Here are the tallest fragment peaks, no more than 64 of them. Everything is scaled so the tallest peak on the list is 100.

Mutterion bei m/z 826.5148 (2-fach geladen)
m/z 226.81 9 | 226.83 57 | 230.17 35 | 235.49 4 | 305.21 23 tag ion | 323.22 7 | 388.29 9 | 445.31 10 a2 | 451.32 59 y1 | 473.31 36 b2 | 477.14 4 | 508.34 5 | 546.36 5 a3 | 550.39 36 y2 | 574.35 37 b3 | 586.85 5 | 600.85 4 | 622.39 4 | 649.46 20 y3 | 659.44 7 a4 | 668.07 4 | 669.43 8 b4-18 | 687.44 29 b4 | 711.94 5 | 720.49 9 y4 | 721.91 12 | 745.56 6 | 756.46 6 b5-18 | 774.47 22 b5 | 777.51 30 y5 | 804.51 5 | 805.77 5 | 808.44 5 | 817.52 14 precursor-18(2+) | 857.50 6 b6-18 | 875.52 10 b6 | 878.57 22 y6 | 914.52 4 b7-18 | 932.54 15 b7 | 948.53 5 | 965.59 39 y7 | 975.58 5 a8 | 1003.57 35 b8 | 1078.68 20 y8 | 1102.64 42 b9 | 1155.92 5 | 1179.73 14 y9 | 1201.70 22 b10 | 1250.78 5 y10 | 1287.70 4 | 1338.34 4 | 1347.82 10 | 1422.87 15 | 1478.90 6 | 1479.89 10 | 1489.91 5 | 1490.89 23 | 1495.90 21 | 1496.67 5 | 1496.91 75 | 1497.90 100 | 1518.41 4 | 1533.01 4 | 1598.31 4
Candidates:
* (tmtpro)-PATLSTGAVVK(tmtpro), almost certain, 99%
PTMs: a TMTpro tag on the N-terminus and a TMTpro tag on K11
Theoretical neutral mass: 1651.0166 Da
Precursor error: -0.9 ppm
Share of listed intensity explained: 55%
Bonds covered: 10 of 10
Precursor neutral mass: 1651.015 Da
Order not shown by the fragments: none

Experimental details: Digestion enzyme: trypsin. The instrument used was Orbitrap Fusion Lumos.